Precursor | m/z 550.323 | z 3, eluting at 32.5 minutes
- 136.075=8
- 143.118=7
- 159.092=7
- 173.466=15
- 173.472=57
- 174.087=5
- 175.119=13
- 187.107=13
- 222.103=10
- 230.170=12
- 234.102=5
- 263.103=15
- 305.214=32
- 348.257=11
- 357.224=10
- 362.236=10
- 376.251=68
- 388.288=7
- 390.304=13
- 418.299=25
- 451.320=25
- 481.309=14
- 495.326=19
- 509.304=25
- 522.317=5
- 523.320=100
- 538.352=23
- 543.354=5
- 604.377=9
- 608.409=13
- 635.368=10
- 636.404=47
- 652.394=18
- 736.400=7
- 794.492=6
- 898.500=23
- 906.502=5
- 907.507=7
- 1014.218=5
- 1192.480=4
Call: [+304.2054]-AFLFDVNSK[+304.2054] 99%
Monoisotopic mass: 1647.9446 Da; Bond coverage: 7 of 8; Protein: GTP-binding protein GTR2 (GTR2, P53290); Location: 205-213; Protein's organism: Saccharomyces cerevisiae; Residues the ladder does not order: F4-D5
Peak assignments:
ion	m/z
b2	523.320
b1	376.251
b3	636.404
intact tag	305.214
y1	451.320
b5	898.500
y2	538.352
a2	495.326
y3	652.394
internal FD	263.103
a3	608.409
a1	348.257
y3-NH3	635.368

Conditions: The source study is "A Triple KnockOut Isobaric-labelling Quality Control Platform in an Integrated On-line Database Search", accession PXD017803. The sample derives from Saccharomyces cerevisiae. The study presents a quality control platform for isobaric-tag (TMTpro) quantification built on a Triple Knock-Out yeast digest standard, in which knockout channels reveal ratio compression from ion interference. Labelled standard digests are acquired with different acquisition methods to compare interference and instrument performance. Proteins were proteolysed with trypsin. Fragmentation | HCD.